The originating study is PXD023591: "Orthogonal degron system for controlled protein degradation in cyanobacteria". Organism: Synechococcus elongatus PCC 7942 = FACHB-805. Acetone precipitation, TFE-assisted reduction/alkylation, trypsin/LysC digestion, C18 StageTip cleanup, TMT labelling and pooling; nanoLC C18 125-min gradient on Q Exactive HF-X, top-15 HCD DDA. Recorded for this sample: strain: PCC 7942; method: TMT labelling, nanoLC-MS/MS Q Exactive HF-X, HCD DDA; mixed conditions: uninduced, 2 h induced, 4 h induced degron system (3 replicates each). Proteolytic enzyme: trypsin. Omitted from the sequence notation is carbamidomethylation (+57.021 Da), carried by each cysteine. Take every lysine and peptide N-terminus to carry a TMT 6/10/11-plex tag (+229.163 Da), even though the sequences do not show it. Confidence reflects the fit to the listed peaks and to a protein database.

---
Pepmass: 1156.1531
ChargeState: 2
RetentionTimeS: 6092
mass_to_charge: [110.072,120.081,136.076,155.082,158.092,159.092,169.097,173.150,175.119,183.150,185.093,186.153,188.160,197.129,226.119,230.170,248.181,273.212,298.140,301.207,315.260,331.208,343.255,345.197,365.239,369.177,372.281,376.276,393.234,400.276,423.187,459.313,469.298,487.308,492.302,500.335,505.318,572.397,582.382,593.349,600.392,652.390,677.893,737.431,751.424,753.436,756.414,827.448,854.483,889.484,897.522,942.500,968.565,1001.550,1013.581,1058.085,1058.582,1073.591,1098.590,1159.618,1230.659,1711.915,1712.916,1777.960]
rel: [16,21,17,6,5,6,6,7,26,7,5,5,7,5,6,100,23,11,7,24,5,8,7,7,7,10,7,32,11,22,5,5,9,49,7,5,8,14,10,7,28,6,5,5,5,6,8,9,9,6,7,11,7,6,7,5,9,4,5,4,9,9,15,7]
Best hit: AVSLPAEAIASAFTTFEK
Estimated probability: 99%
Competing matches: none close
PTMs: only the fixed ones
Elemental formula: C101[13C]8H173N21[15N]2O31
Theoretical neutral mass: 2310.2877 Da
Mass error: +1.7 ppm
Measured neutral mass: 2310.292 Da
Stretches of unproven order: P5-E7, S11-A12
Explained peaks: 120.081 [immonium F] | 230.170 [whole tag] | 273.212 [a1] | 298.140 [internal PAE] | 301.207 [b1] | 369.177 [internal PAEA] | 372.281 [a2] | 376.276 [y1] | 400.276 [b2] | 459.313 [a3] | 469.298 [b3-18] | 487.308 [b3] | 505.318 [y2] | 572.397 [a4] | 582.382 [b4-18] | 600.392 [b4] | 652.390 [y3] | 753.436 [y4] | 854.483 [y5] | 897.522 [b7] | 968.565 [b8] | 1001.550 [y6] | 1159.618 [y8] | 1230.659 [y9] | 1711.915 [y14] | 1712.916 [y14 13C]